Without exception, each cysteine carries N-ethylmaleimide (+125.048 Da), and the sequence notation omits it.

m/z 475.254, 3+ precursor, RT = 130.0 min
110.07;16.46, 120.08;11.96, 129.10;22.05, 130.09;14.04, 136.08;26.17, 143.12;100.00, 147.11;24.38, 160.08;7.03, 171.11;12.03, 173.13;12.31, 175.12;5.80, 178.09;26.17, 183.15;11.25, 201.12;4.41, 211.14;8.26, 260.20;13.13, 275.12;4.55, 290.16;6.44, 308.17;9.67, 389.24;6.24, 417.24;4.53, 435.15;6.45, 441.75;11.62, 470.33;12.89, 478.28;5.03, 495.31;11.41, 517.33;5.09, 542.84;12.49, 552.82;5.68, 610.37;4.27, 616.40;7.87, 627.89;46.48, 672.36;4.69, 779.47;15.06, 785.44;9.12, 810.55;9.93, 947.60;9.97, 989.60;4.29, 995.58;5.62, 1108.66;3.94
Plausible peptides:
  (+42.01)-YNDPIYVKLEK (confidence 85%)
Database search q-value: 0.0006
Measured neutral mass: 1422.740 Da
Peaks accounted for:
129.10  y1-H2O
130.09  y1-NH3
136.08  immonium Y
147.11  y1
178.09  a1
389.24  y3
435.15  b3
495.31  y8++
517.33  y4
552.82  y9++
616.40  y5
779.47  y6
989.60  y8

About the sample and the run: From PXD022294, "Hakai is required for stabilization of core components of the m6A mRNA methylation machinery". The sample material stems from Drosophila melanogaster. Recorded for this sample: strain: S2R+; material: cells; genotype: control knockdown (lacZ dsRNA). Cleaved with trypsin. Instrument and fragmentation method: Q Exactive Plus, HCD.